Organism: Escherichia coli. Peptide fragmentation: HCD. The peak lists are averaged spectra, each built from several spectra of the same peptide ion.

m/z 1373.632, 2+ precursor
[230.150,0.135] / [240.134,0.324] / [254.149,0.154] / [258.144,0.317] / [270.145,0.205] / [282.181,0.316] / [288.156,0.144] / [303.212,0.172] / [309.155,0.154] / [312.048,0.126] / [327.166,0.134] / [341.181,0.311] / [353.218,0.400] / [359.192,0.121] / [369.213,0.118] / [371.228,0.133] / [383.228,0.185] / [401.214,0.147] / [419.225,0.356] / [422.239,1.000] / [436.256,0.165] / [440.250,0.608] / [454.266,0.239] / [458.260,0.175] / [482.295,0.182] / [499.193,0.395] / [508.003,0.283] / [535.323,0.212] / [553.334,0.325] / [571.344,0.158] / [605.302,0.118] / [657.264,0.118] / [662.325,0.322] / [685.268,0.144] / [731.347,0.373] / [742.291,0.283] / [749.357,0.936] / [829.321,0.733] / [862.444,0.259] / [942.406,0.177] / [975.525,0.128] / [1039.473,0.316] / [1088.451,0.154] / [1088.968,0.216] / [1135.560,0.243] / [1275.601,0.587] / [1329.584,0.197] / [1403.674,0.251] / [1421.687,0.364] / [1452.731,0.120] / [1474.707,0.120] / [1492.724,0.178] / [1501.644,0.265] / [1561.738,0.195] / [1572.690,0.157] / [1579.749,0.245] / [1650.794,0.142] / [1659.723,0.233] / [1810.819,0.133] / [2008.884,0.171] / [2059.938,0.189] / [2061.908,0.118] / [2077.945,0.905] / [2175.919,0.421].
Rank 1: VASISLPTS[Phospho]C[Carbamidomethyl]ASAGTQC[Carbamidomethyl]LISGWGNTK, 0.60 or VASISLPT[Phospho]SC[Carbamidomethyl]ASAGTQC[Carbamidomethyl]LISGWGNTK, 0.35
Positional isomers that this scan does not fully resolve.
Explained peaks (top candidate): 419.225 = y4; 605.302 = y5; 662.325 = y6; 749.357 = y7; 862.444 = y8; 975.525 = y9; 1135.560 = y10; 1421.687 = y13; 1492.724 = y14; 1579.749 = y15; 1650.794 = y16; 1810.819 = y17; 2175.919 = y20; 258.144 = b3; 371.228 = b4; 458.260 = b5; 571.344 = b6; 401.214 = y4-H2O; 731.347 = y7-H2O; 1403.674 = y13-H2O; 1474.707 = y14-H2O; 1561.738 = y15-H2O; 2077.945 = y20-H3PO4; 1039.473 = y20-H3PO4^2; 240.134 = b3-H2O; 353.218 = b4-H2O; 440.250 = b5-H2O; 553.334 = b6-H2O; 230.150 = a3; 270.145 = internal SIS-H2O; 288.156 = internal SIS; 359.192 = internal ASIS